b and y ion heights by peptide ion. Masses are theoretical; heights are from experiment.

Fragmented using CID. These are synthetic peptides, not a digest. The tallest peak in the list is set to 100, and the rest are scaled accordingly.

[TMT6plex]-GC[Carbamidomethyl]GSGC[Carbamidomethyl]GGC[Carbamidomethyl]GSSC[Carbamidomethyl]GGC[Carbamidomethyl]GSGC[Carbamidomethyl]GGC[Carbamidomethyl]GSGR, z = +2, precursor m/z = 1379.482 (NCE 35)
447.222 (27) b2 | 504.244 (16) b3 | 536.225 (10) y5 | 591.276 (16) b4 | 593.246 (17) y6 | 643.227 (5) y14 2+
648.297 (13) b5 | 650.267 (27) y7 | 808.328 (49) b6 | 810.298 (17) y8 | 838.785 (10) y18 2+ | 865.349 (10) b7
867.320 (70) y9 | 918.800 (1) y19 2+ | 922.371 (23) b8 | 947.311 (14) y20 2+ | 975.822 (5) y21 2+ | 1011.373 (100) y11
1055.837 (4) y22 2+ | 1082.401 (52) b9 | 1084.348 (5) y23 2+ | 1127.864 (8) y24 2+ | 1139.423 (36) b10 | 1171.404 (42) y12
1226.455 (68) b11 | 1228.425 (66) y13 | 1236.390 (12) y26 2+ | 1285.447 (77) y14 | 1313.487 (77) b12 | 1445.477 (75) y15
1473.518 (61) b13 | 1530.539 (34) b14 | 1532.509 (65) y16 | 1587.561 (30) b15 | 1619.541 (17) y17 | 1676.563 (58) y18
1747.591 (38) b16 | 1804.613 (3) b17 | 1836.594 (18) y19 | 1891.645 (32) b18 | 1893.615 (12) y20 | 1948.666 (16) b19
1950.636 (36) y21

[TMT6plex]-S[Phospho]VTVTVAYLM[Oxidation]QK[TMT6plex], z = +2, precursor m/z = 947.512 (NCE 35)
376.276 (31) y1 | 397.169 (15) b1 | 496.237 (6) b2 | 499.781 (12) y6 2+ | 504.334 (22) y2 | 597.285 (3) b3
649.373 (2) y9 2+ | 651.370 (29) y3 | 696.353 (19) b4 | 699.897 (16) y10 2+ | 749.431 (5) y11 2+ | 764.454 (32) y4
797.401 (17) b5 | 896.469 (17) b6 | 927.517 (48) y5 | 967.506 (26) b7 | 998.554 (92) y6 | 1097.623 (37) y7
1130.570 (20) b8 | 1198.670 (100) y8 | 1243.654 (20) b9 | 1297.739 (23) y9 | 1390.689 (6) b10 | 1398.786 (34) y10
1497.855 (18) y11 | 1518.748 (8) b11

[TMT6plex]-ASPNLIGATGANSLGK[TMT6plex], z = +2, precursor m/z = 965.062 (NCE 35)
301.207 (9) b1 | 376.276 (12) y1 | 388.239 (19) b2 | 433.297 (19) y2 | 524.303 (1) y9 2+ | 546.381 (8) y3
599.335 (17) b4 | 633.413 (17) y4 | 712.419 (45) b5 | 722.920 (1) y13 2+ | 747.456 (15) y5 | 771.446 (6) y14 2+
814.962 (4) y15 2+ | 818.493 (10) y6 | 825.503 (57) b6 | 875.515 (32) y7 | 882.525 (18) b7 | 953.562 (10) b8
976.562 (24) y8 | 1047.600 (15) y9 | 1054.609 (15) b9 | 1104.621 (100) y10 | 1111.631 (5) b10 | 1182.668 (9) b11
1217.705 (32) y11 | 1296.711 (7) b12 | 1330.789 (8) y12 | 1383.743 (6) b13 | 1444.832 (3) y13 | 1496.827 (11) b14
1541.885 (32) y14 | 1553.849 (7) b15 | 1628.917 (13) y15

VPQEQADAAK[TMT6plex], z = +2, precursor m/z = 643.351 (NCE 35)
197.128 (3) b2 | 325.187 (2) b3 | 352.711 (2) y5 2+ | 376.276 (40) y1 | 447.313 (36) y2 | 454.230 (10) b4
518.350 (41) y3 | 545.291 (14) y8 2+ | 582.288 (16) b5 | 593.817 (100) y9 2+ | 633.377 (32) y4 | 653.325 (5) b6
704.414 (36) y5 | 768.352 (17) b7 | 832.473 (25) y6 | 839.389 (6) b8 | 910.427 (8) b9 | 961.515 (14) y7
1089.574 (10) y8

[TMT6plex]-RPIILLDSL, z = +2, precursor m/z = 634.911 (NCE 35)
219.134 (1) y2 | 355.250 (2) b4 2+ | 386.271 (2) b1 | 411.792 (8) b5 2+ | 468.334 (9) b6 2+ | 525.847 (100) b7 2+
560.329 (4) y5 | 569.363 (17) b8 2+ | 596.408 (1) b3 | 709.492 (4) b4 | 822.576 (6) b5 | 935.660 (5) b6
1050.687 (5) b7

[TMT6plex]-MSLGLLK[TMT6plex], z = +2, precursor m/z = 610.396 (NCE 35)
361.211 (33) b1 | 376.276 (53) y1 | 430.294 (5) y6 2+ | 448.243 (44) b2 | 489.360 (46) y2 | 561.327 (53) b3
602.444 (16) y3 | 618.348 (23) b4 | 659.465 (100) y4 | 731.432 (40) b5 | 772.549 (34) y5 | 844.516 (32) b6
859.581 (64) y6

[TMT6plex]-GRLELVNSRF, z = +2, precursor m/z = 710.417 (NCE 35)
399.755 (4) b5 2+ | 409.219 (8) y3 | 443.293 (19) b2 | 506.311 (23) b7 2+ | 523.262 (8) y4 | 549.827 (19) b8 2+
556.377 (12) b3 | 567.325 (4) y9 2+ | 622.331 (12) y5 | 627.878 (100) b9 2+ | 685.419 (50) b4 | 735.415 (54) y6
798.503 (8) b5 | 864.457 (12) y7 | 897.572 (12) b6 | 977.541 (35) y8 | 1011.615 (15) b7 | 1098.647 (12) b8

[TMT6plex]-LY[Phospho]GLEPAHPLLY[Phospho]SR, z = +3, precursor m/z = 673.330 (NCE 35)
262.151 (2) y2 | 343.254 (5) b1 | 414.704 (10) y6 2+ | 483.234 (11) y7 2+ | 505.181 (7) y3 | 518.752 (5) y8 2+
567.279 (50) y9 2+ | 586.284 (10) b2 | 595.794 (34) b8 2+ | 618.265 (12) y4 | 631.800 (5) y10 2+ | 643.305 (15) b3
644.320 (14) b9 2+ | 688.342 (2) y11 2+ | 700.862 (6) b10 2+ | 716.853 (3) y12 2+ | 731.349 (9) y5 | 756.389 (11) b4
757.404 (10) b11 2+ | 828.402 (100) y6 | 838.368 (3) y13 2+ | 878.919 (2) b12 2+ | 885.432 (60) b5 | 922.435 (2) b13 2+
965.460 (4) y7 | 982.485 (1) b6 | 1036.498 (2) y8 | 1053.522 (34) b7 | 1133.550 (2) y9 | 1190.581 (6) b8

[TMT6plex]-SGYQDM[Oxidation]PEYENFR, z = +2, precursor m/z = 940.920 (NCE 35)
728.336 (15) y5 | 780.373 (100) b5 | 927.408 (8) b6 | 954.432 (15) y7 | 1101.467 (54) y8 | 1153.503 (8) b8

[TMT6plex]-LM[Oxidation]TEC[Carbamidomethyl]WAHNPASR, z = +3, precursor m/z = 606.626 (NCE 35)
341.175 (25) y6 2+ | 376.694 (17) y7 2+ | 430.241 (92) y4 | 469.733 (8) y8 2+ | 490.290 (8) b2 | 544.284 (83) y5
549.749 (25) y9 2+ | 591.337 (17) b3 | 637.797 (25) b8 2+ | 681.343 (100) y6 | 694.818 (50) b9 2+ | 720.380 (42) b4
752.380 (33) y7 | 822.379 (33) b12 2+ | 880.411 (33) b5 | 938.459 (8) y8 | 1137.527 (25) b7

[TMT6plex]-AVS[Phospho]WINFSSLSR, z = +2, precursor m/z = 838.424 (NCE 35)
262.151 (2) y2 | 301.207 (16) b1 | 375.235 (3) y3 | 400.276 (23) b2 | 405.709 (2) y7 2+ | 462.267 (6) y4
549.299 (13) y5 | 567.274 (1) b3 | 638.790 (3) y10 2+ | 688.324 (2) y11 2+ | 696.367 (16) y6 | 753.353 (7) b4
810.410 (100) y7 | 866.438 (13) b5 | 923.495 (21) y8 | 980.480 (9) b6 | 1109.574 (73) y9 | 1127.549 (8) b7
1276.572 (12) y10 | 1375.641 (5) y11 | 1414.697 (1) b10 | 1501.729 (3) b11

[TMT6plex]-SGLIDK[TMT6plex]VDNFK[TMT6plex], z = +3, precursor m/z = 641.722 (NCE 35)
317.202 (3) b1 | 374.224 (4) b2 | 376.276 (16) y1 | 376.711 (4) y4 2+ | 487.308 (8) b3 | 523.344 (10) y2
536.842 (16) b6 2+ | 586.376 (12) b7 2+ | 600.392 (9) b4 | 604.874 (100) y6 2+ | 637.387 (9) y3 | 643.890 (2) b8 2+
662.387 (8) y7 2+ | 700.911 (7) b9 2+ | 715.419 (58) b5 | 718.929 (8) y8 2+ | 752.414 (12) y4 | 774.445 (7) b10 2+
775.471 (5) y9 2+ | 803.982 (13) y10 2+ | 851.482 (5) y5 | 1286.772 (2) b8

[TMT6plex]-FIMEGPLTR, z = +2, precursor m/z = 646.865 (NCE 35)
276.167 (1) y2 | 377.239 (22) b1 | 402.208 (1) y7 2+ | 458.750 (2) y8 2+ | 486.303 (6) y4 | 490.323 (20) b2
543.325 (100) y5 | 621.363 (18) b3 | 672.367 (8) y6 | 750.406 (74) b4 | 803.408 (20) y7 | 807.427 (20) b5
904.480 (1) b6 | 916.492 (26) y8 | 1017.564 (12) b7 | 1118.612 (7) b8